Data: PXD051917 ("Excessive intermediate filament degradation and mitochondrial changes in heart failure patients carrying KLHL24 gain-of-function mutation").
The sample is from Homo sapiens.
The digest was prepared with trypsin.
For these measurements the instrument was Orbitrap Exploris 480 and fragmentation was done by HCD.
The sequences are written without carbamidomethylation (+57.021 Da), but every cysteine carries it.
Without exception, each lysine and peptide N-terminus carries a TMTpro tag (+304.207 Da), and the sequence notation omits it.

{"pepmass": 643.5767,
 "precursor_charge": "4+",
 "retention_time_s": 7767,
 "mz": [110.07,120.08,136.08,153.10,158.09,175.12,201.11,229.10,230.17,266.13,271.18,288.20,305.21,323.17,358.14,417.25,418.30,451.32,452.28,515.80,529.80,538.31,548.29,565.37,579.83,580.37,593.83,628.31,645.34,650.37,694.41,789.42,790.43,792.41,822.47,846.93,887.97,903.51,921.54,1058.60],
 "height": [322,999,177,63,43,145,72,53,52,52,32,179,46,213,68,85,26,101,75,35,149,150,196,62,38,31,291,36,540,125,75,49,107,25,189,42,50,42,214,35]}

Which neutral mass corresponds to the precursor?
Mass (neutral) 2570.278 Da, computed as (m/z − 1.00728) × 4.

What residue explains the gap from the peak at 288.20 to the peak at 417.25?
The residue matching the gap of 129.05 is glutamate (E), residue mass 129.04.

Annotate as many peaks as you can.
120.08 immonium F, 645.34 y(5), 110.07 immonium H, 593.83 b(7)^2, 921.54 b(5), 323.17 y(5)^2, 548.29 y(4), 822.47 b(4), 288.20 y(2), 136.08 immonium Y, 529.80 b(6)^2, 175.12 y(1), 650.37 b(8)^2, 417.25 y(3), 694.41 b(3), 452.28 b(1), 201.11 int PM-CO, 358.14 int PME, 565.37 b(2), 229.10 int PM, 266.13 int HQ, 789.42 b(10)^2, 305.21 tag ion, 158.09 y(1)-NH3, 846.93 b(11)^2, 628.31 y(5)-NH3, 1058.60 b(6), 271.18 y(2)-NH3, 792.41 y(6)

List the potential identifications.
FLEQVHQLYDDSFPMEIR 0.99

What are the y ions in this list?
y1, y2, y3, y4, y5 and y6.

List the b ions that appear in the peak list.
b1, b2, b3, b4, b5, b6, b7, b8, b10 and b11.

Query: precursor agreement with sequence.
Calculated m/z 643.5773 implies an error of -0.9 ppm.